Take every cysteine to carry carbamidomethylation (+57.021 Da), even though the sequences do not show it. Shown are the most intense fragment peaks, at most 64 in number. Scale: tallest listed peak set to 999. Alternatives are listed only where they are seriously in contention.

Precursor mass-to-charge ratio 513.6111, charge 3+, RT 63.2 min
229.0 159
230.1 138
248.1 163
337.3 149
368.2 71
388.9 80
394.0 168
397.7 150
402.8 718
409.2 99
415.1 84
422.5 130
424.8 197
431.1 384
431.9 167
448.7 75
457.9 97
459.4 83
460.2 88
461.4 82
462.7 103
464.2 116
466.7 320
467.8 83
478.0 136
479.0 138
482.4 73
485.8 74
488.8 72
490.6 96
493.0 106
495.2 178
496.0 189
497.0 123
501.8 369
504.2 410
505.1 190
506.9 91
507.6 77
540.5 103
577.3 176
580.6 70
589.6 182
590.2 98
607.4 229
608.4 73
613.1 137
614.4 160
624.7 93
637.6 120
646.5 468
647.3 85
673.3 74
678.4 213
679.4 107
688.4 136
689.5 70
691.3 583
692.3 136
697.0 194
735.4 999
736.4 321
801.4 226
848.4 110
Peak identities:
| m/z | ion |
|---|---|
| 248.1 | y2 |
| 368.2 | y7^2+ |
| 402.8 | b7^2+ |
| 424.8 | y8^2+ |
| 431.1 | b8^2+ |
| 457.9 | b9-H2O^2+ |
| 460.2 | y4 |
| 466.7 | b9^2+ |
| 488.8 | y9^2+ |
| 507.6 | precursor-H2O^3+ |
| 540.5 | b10^2+ |
| 590.2 | b11^2+ or y5-NH3 |
| 607.4 | y5 |
| 608.4 | y5 iso1 |
| 646.5 | b12^2+ |
| 673.3 | b6-H2O |
| 678.4 | y6 |
| 679.4 | y6 iso1 |
| 691.3 | b6 |
| 692.3 | b6 iso1 |
| 697.0 | b13^2+ or y13-H2O^2+ |
| 735.4 | y7 |
| 736.4 | y7 iso1 |
| 848.4 | y8 |
Rank 1: QYSPSQIGAFVLTK - 0.99
Chemical formula: C71H111N17O21; Error: -1.7 ppm; Bond coverage: 7 of 13; Order not shown by the fragments: Q1-S5, V11-L12, T13-K14

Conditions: Proteins were cut into peptides with trypsin. MS2 fragmentation method: CID. The fragment scans are low resolution (about ±0.5 m/z).